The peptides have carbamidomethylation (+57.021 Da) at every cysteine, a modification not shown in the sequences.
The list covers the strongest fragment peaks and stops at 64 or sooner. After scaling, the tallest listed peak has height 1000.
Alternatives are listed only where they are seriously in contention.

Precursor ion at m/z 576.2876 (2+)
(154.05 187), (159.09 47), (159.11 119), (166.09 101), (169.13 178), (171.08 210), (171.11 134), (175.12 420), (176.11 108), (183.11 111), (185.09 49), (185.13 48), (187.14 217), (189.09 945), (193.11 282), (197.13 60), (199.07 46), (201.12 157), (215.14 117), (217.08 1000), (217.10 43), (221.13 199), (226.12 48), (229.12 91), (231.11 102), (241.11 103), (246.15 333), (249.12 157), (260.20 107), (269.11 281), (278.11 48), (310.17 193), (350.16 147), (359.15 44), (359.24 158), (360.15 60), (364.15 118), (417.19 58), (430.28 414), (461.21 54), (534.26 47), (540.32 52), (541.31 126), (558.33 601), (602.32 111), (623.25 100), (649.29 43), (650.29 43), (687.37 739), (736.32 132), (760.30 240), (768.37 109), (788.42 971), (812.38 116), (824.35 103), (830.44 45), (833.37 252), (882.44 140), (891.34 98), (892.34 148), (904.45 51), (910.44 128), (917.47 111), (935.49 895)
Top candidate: SEFTEQALAR 99%
Modified residues: none; Chemical formula: C49H78N14O18; Calculated mass: 1150.5619 Da; Mass error: -1.0 ppm; Intensity explained: 58%; Cleavages seen: 8 of 9
Fragment ions:
y1	175.12
int(AL)	185.13
a2	189.09
b2-H2O	199.07
b2	217.08
int(FT-CO)	221.13
int(FT-H2O)	231.11
y2	246.15
int(FT)	249.12
int(TEQ)	359.15
y3	359.24
b3	364.15
y4	430.28
y5-NH3	541.31
y5	558.33
y6	687.37
y7	788.42
y8	935.49

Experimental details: Digestion enzyme: trypsin. Recorded on Q Exactive.